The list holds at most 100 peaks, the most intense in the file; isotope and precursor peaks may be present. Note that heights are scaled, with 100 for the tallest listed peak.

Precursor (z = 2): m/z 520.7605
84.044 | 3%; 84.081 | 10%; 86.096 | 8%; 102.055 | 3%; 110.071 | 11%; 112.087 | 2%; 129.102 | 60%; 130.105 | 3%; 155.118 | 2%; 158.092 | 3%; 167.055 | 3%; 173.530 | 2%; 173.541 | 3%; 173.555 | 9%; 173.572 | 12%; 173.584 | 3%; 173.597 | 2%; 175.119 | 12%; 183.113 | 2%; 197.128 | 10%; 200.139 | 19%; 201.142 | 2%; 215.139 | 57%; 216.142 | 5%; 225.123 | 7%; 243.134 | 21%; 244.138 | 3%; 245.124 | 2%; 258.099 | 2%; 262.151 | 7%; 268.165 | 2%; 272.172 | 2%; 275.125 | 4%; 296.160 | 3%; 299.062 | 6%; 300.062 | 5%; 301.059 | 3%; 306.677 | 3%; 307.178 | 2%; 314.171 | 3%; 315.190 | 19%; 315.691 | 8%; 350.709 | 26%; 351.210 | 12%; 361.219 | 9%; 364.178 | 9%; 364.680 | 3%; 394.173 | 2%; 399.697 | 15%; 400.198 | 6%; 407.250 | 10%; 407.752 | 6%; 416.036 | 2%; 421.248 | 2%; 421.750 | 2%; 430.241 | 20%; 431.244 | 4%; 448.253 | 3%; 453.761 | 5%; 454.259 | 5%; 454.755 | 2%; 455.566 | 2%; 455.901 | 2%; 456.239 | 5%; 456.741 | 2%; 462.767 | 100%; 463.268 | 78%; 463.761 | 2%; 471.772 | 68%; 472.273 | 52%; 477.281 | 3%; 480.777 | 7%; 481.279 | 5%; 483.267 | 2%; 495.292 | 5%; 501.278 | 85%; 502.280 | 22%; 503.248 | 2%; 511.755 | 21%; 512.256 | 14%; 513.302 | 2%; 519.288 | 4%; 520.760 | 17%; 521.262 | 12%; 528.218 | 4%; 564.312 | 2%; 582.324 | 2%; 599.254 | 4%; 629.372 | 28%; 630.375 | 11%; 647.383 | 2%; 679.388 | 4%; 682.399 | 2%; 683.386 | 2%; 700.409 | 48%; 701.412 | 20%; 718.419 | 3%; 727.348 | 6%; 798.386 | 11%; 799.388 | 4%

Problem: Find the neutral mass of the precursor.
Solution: (m/z − 1.00728) × 2 = 1039.506 Da.

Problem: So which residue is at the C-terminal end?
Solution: R (arginine).

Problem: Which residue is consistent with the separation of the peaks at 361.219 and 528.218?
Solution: Observed difference: 166.999. Matching residue: serine (S) with phosphorylation. Residue mass: 166.998.

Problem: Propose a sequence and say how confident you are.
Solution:
* ELAKAS(ph)VSR	almost certain, 99%

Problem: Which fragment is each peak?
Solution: 84.044 = immonium E-H2O; 84.081 = immonium K-NH3; 86.096 = immonium L/I; 102.055 = a1; 112.087 = immonium R-NH3; 158.092 = y1-NH3; 175.119 = y1; 200.139 = AK internal; 201.142 = AK internal isotope; 215.139 = a2; 216.142 = a2 isotope; 225.123 = b2-H2O; 243.134 = b2; 244.138 = y2-H2O; 245.124 = y2-NH3; 262.151 = y2; 296.160 = b3-H2O; 314.171 = b3; 315.190 = y6-H3PO4 2+; 315.691 = y6-H3PO4 2+ isotope; 350.709 = y7-H3PO4 2+; 351.210 = y7-H3PO4 2+ isotope; 361.219 = y3; 364.178 = y6 2+; 364.680 = y6 2+ isotope; 399.697 = y7 2+; 400.198 = y7 2+ isotope; 407.250 = y8-H3PO4 2+; 407.752 = y8-H3PO4 2+ isotope; 430.241 = y4-H3PO4; 431.244 = y4-H3PO4 isotope; 456.239 = y8 2+; 456.741 = y8 2+ isotope; 471.772 = precursor-H3PO4 2+; 472.273 = precursor-H3PO4 2+ isotope; 495.292 = b5-H2O; 501.278 = y5-H3PO4; 502.280 = y5-H3PO4 isotope; 511.755 = precursor-H2O 2+; 512.256 = precursor-H2O 2+ isotope; 513.302 = b5; 520.760 = precursor 2+; 521.262 = precursor 2+ isotope; 528.218 = y4; 582.324 = b6-H3PO4; 599.254 = y5; 629.372 = y6-H3PO4; 630.375 = y6-H3PO4 isotope; 700.409 = y7-H3PO4; 701.412 = y7-H3PO4 isotope; 727.348 = y6; 798.386 = y7; 799.388 = y7 isotope

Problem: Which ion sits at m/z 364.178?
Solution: At m/z 364.178: y6 2+, corresponding to the last 6 residues (KASVSR), charge 2+.

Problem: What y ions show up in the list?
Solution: y1, y2, y3, y4, y5, y6, y7 and y8.

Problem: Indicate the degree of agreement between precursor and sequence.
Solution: The calculated m/z is 520.7604, so the error is +0.1 ppm.